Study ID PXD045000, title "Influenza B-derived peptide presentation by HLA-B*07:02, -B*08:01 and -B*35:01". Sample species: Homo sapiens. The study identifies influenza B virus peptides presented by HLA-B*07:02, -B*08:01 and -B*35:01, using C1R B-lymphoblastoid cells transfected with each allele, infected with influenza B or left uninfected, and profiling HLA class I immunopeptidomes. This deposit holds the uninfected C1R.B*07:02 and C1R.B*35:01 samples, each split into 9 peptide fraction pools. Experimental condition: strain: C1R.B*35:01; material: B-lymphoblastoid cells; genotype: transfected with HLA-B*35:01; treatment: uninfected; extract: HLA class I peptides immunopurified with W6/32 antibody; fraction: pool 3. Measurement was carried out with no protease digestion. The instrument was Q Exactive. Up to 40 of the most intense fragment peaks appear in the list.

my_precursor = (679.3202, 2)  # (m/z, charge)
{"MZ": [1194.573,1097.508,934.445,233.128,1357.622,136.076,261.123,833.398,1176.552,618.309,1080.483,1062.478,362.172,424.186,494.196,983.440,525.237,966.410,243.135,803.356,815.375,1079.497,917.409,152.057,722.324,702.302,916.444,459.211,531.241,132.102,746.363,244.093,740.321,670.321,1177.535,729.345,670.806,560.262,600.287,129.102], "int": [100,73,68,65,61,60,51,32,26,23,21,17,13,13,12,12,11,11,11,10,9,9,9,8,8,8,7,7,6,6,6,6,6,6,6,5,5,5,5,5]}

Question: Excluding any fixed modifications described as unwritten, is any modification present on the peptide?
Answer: No.

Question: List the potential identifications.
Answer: YPYTSQKDNEL, probability 0.99

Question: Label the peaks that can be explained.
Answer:
132.102 y1
618.309 y5
746.363 y6
833.398 y7
934.445 y8
1194.573 y10
261.123 b2
424.186 b3
525.237 b4
740.321 b6
983.440 b8
1097.508 b9
243.135 y2-H2O
600.287 y5-H2O
729.345 y6-NH3
815.375 y7-H2O
916.444 y8-H2O
917.409 y8-NH3
459.211 y8-NH3(2+)
1176.552 y10-H2O
1177.535 y10-NH3
722.324 b6-H2O
966.410 b8-NH3
1079.497 b9-H2O
1080.483 b9-NH3
233.128 a2
670.321 p-H2O(2+)
670.806 p-NH3(2+)
1357.622 p
244.093 internal NE
362.172 internal PYT
136.076 Y immonium

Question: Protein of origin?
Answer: ABI gene family member 3 (ABI3, Q9P2A4), residues 317 to 327.